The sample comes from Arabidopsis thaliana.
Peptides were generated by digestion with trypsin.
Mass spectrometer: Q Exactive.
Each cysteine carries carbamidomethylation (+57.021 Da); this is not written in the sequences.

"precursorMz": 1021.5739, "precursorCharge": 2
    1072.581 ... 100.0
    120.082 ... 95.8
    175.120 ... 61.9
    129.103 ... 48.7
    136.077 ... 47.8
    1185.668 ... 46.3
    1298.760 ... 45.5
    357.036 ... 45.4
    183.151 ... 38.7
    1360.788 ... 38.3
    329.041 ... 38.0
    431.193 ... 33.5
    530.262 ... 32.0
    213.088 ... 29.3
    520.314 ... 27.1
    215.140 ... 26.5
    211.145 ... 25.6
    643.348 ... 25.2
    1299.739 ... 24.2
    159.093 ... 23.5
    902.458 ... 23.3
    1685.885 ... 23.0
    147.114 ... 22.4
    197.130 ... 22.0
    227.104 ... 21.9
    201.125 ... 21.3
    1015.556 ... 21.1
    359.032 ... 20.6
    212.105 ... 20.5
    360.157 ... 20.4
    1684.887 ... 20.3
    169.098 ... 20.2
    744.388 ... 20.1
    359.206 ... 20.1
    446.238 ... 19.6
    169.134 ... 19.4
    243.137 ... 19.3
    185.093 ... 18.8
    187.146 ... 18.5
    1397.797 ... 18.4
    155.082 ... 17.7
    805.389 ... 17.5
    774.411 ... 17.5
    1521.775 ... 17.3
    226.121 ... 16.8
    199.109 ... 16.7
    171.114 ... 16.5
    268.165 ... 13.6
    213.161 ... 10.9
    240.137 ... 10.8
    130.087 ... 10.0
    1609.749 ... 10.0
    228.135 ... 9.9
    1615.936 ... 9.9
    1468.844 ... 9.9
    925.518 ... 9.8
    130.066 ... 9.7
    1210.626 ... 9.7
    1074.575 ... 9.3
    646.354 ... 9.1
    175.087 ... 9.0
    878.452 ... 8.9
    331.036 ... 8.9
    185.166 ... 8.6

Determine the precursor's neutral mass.
2041.133 Da; that is (m/z − 1.00728) times 2.

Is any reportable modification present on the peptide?
The answer is no.

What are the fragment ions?
y10 1072.581
imm. F 120.082
y1 175.120
y11 1185.668
y12 1298.760
int(PDFA) 431.193
int(PDFAV) 530.262
b2 215.140
int(PDFAVL) 643.348
y8 902.458
b2-H2O 197.130
y9 1015.556
int(PDF) 360.157
b7 744.388
y3 359.206
y4 446.238
a2 187.146
y13 1397.797
y7 774.411
y15 1615.936
y14 1468.844
y6 646.354

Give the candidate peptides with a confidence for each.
{"ITPDFAVLLGLQQSLSPSR": "99%"}

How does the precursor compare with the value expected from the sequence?
We calculate m/z 1021.5677, so the error is +6.1 ppm.